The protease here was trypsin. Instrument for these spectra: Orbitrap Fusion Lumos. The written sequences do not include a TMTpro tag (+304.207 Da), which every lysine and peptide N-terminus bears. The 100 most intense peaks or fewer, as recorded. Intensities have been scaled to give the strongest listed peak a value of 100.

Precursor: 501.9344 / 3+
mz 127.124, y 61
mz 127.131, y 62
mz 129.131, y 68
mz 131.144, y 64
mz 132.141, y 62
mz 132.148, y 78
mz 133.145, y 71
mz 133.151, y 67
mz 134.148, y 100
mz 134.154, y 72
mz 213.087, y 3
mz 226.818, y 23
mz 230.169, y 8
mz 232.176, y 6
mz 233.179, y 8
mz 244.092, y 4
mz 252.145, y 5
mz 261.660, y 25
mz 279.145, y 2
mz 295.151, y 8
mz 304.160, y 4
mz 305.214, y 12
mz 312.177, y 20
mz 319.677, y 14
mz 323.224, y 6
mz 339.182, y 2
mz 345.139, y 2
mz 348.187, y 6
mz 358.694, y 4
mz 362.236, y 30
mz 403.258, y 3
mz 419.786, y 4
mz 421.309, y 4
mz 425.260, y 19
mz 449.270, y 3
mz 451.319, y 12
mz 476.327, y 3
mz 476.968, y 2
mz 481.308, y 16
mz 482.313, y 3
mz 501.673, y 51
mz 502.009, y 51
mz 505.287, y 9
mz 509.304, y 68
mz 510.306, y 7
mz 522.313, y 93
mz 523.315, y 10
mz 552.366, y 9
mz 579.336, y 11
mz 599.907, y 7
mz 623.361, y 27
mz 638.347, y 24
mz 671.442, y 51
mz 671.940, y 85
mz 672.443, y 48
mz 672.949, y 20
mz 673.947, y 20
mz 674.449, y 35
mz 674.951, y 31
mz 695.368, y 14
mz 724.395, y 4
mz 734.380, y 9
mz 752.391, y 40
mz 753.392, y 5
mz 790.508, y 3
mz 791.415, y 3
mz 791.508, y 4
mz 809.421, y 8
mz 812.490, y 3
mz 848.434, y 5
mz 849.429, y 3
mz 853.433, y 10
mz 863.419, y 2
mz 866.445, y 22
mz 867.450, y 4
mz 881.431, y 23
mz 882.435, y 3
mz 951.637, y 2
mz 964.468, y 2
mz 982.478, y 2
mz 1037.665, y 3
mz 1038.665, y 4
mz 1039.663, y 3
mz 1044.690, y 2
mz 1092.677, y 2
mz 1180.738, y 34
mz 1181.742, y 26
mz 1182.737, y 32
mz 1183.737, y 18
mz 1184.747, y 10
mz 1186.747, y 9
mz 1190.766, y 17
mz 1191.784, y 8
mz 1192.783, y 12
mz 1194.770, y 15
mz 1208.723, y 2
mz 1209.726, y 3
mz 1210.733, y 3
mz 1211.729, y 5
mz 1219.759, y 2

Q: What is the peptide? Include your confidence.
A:
1. GFEGGQ(deam)TPLHR	99%

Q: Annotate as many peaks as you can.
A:
ion	m/z
tag reporter	127.124
tag reporter	127.131
tag reporter	129.131
tag reporter	131.144
tag reporter	132.141
tag reporter	132.148
tag reporter	133.145
tag reporter	133.151
tag reporter	134.148
tag reporter	134.154
EGG internal	244.092
y4^2	261.660
y2-17	295.151
whole tag	305.214
y2	312.177
GGQ(deam)T internal	345.139
b1	362.236
y3	425.260
a2	481.308
a2 iso1	482.313
y4-17	505.287
b2	509.304
b2 iso1	510.306
y4	522.313
y4 iso1	523.315
y5	623.361
b3	638.347
b4	695.368
a5	724.395
b5-18	734.380
b5	752.391
b5 iso1	753.392
y7-18	791.415
y7	809.421
y8-18	848.434
a6	853.433
b6-18	863.419
y8	866.445
y8 iso1	867.450
b6	881.431
b6 iso1	882.435
b7-18	964.468
b7	982.478

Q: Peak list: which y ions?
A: y2, y3, y4, y5, y7 and y8.

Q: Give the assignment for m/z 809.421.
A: Peak at m/z 809.421, assigned y7: the last 7 residues (GQTPLHR), charge 1+.

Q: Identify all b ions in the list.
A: b1, b2, b3, b4, b5, b6 and b7.